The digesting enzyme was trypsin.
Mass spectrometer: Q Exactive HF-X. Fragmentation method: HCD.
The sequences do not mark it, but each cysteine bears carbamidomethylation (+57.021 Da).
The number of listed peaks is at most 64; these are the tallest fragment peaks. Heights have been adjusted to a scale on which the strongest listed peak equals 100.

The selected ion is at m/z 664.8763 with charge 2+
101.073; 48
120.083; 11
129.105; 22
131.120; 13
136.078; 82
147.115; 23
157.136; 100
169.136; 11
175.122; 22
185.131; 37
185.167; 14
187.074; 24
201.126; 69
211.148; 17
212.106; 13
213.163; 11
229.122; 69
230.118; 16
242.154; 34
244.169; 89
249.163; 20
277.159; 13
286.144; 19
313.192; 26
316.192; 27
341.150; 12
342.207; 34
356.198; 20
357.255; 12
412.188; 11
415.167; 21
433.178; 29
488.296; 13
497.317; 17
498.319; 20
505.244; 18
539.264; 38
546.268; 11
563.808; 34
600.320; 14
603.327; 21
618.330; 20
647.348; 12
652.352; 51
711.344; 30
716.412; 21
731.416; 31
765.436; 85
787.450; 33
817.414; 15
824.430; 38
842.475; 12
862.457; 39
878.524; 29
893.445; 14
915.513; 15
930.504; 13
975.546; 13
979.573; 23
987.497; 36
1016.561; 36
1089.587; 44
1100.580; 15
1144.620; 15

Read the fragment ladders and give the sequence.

Precursor m/z 664.8763 at 2+ works out to 1327.738 Da neutral mass.

From the C-terminus, the y series, with water plus one proton (19.018) as its origin:
y1 147.115: +128.097 = K
y2 244.169: +97.054 = P
y3 357.255: +113.086 = L/I
y4 488.296: +131.041 = M
y5 603.327: +115.031 = D
y6 716.412: +113.085 = L/I
y7 787.450: +71.038 = A
y8 915.513: +128.063 = Q
y9 1016.561: +101.048 = T
y10 1144.620: +128.059 = Q
Last y -> MH+ (whole peptide): 184.13 = a gap that could be A + L/I

b series from the N-terminal end, starting value H+ (1.007):
b2 185.131: +184.124 = a gap that could be A + L/I
b3 313.192: +128.061 = Q

Putting the steps together: {184.124}QTQALDMLPK. This is not a full sequence. Leu and Ile weigh the same, so both are written L.

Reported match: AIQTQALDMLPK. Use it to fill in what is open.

The gap of 184.124 is AI, calculated 184.121.
Whole peptide: calculated 1327.717 Da, measured 1327.738.

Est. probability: 0.99
Fragment ions: 101.07 (imm Q); 129.11 (y1-H2O); 147.12 (y1); 157.14 (a2); 185.13 (b2); 244.17 (y2); 313.19 (b3); 357.26 (y3); 488.30 (y4); 563.81 (y10-H2O++); 603.33 (y5); 716.41 (y6); 787.45 (y7); 824.43 (b8-NH3); 915.51 (y8); 1016.56 (y9); 1144.62 (y10)
Looks chimeric with: DILYLTTSSGMK, charge 2, m/z 664.85; its peaks: 229.12 (b2); 342.21 (b3); 711.34 (y7); 987.50 (y9); 1100.58 (y10)